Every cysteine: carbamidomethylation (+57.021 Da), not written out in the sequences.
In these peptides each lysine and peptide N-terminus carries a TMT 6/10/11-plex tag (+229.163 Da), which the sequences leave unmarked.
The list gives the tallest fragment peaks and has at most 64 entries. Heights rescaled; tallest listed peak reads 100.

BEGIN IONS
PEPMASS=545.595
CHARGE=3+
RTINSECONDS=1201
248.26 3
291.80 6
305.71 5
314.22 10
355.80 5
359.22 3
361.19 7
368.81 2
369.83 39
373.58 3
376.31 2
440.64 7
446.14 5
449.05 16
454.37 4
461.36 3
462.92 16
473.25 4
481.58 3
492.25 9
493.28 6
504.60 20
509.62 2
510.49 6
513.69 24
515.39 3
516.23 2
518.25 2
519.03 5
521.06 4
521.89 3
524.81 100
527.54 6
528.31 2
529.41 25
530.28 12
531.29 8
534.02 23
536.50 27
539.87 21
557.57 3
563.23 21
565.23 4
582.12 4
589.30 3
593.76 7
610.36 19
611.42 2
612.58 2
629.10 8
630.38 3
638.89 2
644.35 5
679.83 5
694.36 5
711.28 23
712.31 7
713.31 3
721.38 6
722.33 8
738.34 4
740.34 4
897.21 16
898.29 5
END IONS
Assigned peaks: y3 at 449.05, y5 at 711.28, y6 at 897.21, y7++ at 513.69, y9++ at 638.89, b1 at 359.22, b2 at 473.25, b3 at 610.36, b4 at 738.34, b4++ at 369.83, b5++ at 462.92, parent-H2O+++ at 539.87, b3 isotope at 611.42, y5 isotope at 712.31, y6 isotope at 898.29
Best hit: ENHQWYVCNR
How sure: almost certain, 99%
Modified residues: only the fixed ones
Elemental formula: C68[13C]4H104N21[15N]O20S
Explained intensity: 32%
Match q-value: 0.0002
Taxon: Homo sapiens
Neutral mass: 1633.763 Da
Order taken from the database: Y6-V7, C8-R10

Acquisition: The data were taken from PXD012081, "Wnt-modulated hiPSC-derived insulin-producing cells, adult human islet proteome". Species of origin: Homo sapiens. Conditions of this sample: run type: fraction series; material: hiPSC-derived pancreatic endocrine cells and adult pancreatic islets (mixed in TMT pool); extract: basic pH reversed-phase peptide fraction. The digesting enzyme was trypsin. Mass spectrometer: Orbitrap Fusion. Fragmentation method: CID. Fragment tolerance: 0.5 m/z.